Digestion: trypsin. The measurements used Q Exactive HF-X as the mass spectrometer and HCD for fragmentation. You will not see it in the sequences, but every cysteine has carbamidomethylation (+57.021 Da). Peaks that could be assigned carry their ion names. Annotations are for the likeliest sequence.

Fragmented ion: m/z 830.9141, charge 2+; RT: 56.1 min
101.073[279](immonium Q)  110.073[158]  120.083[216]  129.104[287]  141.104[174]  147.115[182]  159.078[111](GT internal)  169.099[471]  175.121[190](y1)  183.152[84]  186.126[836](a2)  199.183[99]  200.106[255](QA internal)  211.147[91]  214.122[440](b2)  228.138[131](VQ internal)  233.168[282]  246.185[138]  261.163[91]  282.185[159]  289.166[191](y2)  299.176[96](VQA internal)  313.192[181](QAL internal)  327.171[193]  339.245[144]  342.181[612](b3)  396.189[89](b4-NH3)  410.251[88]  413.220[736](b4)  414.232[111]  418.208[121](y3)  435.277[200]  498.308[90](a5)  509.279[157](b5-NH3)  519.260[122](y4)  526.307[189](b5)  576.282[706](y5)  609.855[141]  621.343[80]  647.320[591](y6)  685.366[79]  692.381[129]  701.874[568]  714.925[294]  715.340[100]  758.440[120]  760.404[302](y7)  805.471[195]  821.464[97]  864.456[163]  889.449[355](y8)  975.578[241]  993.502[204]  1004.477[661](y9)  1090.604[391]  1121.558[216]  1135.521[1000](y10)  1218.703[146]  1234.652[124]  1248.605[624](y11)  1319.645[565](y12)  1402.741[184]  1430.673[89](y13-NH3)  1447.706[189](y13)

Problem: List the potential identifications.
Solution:
- NVQALMDELAGTENR (prob. 99%)
Likely also present: GSSPLKDGILAADFLR (2+, m/z 830.47): y3 435.28, y5 621.34, y6 692.38, y7 805.47, y9 975.58, y10 1090.60, y11 1218.70